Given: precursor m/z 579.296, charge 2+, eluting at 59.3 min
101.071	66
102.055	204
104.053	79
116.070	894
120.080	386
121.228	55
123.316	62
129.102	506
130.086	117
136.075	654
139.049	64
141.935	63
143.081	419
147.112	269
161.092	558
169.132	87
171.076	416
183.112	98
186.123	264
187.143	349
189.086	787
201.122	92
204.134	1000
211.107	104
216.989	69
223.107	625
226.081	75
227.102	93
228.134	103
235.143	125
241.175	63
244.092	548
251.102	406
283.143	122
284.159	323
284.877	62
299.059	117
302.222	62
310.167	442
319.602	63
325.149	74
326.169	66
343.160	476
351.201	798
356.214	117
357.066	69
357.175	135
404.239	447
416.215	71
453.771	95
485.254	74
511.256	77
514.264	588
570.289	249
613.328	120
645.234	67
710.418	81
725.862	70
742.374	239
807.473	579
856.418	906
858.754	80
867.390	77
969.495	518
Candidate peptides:
1) STLNEVYFGK | 0.99
Modified residues: none
Backbone bonds with an ion: 8 of 9
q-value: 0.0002
Species: Brugia malayi
Neutral mass: 1156.577 Da
Annotation:
102.055 → imm E
120.080 → imm F
129.102 → y1-H2O
130.086 → y1-NH3
136.075 → imm Y
147.112 → y1
161.092 → a2
171.076 → b2-H2O
186.123 → y2-H2O
189.086 → b2
204.134 → y2
226.081 → NE-H2O internal
228.134 → LN internal
244.092 → NE internal
284.159 → b3-H2O
325.149 → NEV-H2O internal
343.160 → NEV internal
351.201 → y3
357.175 → LNE internal
416.215 → b4
485.254 → y8^2
514.264 → y4
570.289 → parent-H2O^2
613.328 → y5
742.374 → y6
856.418 → y7
969.495 → y8

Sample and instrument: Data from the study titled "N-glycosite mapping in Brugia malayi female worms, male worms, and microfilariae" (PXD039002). In terms of species, the sample is from Brugia malayi. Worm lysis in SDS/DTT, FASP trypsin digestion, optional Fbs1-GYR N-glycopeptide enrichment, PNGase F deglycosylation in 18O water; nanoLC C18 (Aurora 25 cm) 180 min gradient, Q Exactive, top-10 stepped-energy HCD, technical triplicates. Recorded for this sample: material: whole worms; time: adult female; treatment: PNGase F deglycosylation in 18O water; extract: total tryptic peptides (no enrichment). Proteolysis: trypsin. Instrument used: Q Exactive. Fragmentation used: HCD.